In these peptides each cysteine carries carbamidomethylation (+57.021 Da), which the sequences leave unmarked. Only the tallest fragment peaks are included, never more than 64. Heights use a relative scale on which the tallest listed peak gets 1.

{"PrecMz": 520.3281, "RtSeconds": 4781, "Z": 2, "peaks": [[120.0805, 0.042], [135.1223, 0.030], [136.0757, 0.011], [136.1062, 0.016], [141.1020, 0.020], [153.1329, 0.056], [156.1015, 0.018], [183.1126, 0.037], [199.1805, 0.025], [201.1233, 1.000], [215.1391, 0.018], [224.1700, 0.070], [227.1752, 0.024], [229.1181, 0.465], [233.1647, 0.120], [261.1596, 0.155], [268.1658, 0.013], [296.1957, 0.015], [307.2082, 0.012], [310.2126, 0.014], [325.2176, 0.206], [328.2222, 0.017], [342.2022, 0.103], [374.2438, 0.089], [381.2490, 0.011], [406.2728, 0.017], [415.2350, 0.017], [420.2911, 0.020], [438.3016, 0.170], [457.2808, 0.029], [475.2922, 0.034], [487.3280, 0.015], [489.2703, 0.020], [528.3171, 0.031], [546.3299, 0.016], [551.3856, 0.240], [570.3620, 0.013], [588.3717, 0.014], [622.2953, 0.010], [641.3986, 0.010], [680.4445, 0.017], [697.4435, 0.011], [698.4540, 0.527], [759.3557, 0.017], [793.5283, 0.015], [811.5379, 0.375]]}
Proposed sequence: DLLFILTAK[+6.0201] (0.99)
Elemental formula: C44[13C]6H84N10O13
Error: -0.4 ppm
Matched intensity: 93%
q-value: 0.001
Taxon: Homo sapiens
Measured neutral mass: 1038.642 Da
Annotation: 201.1233 is a2, 698.4540 is y6, 229.1181 is b2, 811.5379 is y7, 551.3856 is y5, 325.2176 is y3, 438.3016 is y4, 261.1596 is internal LF, 233.1647 is internal LF-CO, 342.2022 is b3, 374.2438 is internal LLF, 224.1700 is y2, 153.1329 is y1, 120.0805 is immonium F, 475.2922 is internal FILT, 135.1223 is y1-H2O, 199.1805 is internal LL-CO, 227.1752 is internal LL, 420.2911 is y4-H2O, 489.2703 is b4, 215.1391 is internal LT, 406.2728 is y7 2+, 680.4445 is y6-H2O, 328.2222 is internal ILT, 136.1062 is y1-NH3, 793.5283 is y7-H2O, 487.3280 is internal LLFI, 310.2126 is internal ILT-H2O, 307.2082 is y3-H2O

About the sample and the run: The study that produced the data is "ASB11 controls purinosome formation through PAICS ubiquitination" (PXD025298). The sample material stems from Homo sapiens. Recorded for this sample: material: kidney cells; treatment: proteasome inhibitor MG132; dose: 1 mM; time: 16 hours; medium: SILAC DMEM with 10% dialyzed fetal bovine serum; extract: K-ε-GG ubiquitin remnant peptide enrichment; method: SILAC (heavy Arg10/Lys6 vs light), Orbitrap Elite; silac mix: ASB11 overexpression (heavy) vs empty vector (light). Digestion protease: trypsin. Precursor fragmentation: HCD.